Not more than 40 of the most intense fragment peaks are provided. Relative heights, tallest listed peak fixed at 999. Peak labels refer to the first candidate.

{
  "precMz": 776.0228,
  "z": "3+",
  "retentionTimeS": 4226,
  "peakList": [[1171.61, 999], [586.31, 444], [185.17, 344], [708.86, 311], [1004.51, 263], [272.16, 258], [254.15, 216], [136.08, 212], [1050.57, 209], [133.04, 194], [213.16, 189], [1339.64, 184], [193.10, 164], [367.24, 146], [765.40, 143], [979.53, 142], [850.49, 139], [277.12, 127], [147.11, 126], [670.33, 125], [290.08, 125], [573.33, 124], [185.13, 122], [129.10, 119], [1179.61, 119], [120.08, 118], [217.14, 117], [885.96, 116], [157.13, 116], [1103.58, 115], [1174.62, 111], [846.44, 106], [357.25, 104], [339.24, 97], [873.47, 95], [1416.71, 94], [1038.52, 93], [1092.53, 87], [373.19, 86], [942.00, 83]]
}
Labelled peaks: no ion series assigned
Match: no confident match

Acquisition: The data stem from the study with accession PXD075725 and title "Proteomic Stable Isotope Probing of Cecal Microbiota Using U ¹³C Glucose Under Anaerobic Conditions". The sample: organism: mouse cecal microbiota; treatment: 100% U-13C glucose labelling; medium: deoxygenated M9 medium with 0.3 g/L sodium thioglycolate; setting: anaerobic incubation. Cleavage enzyme: trypsin. Spectra were recorded on Orbitrap Fusion Lumos using HCD fragmentation.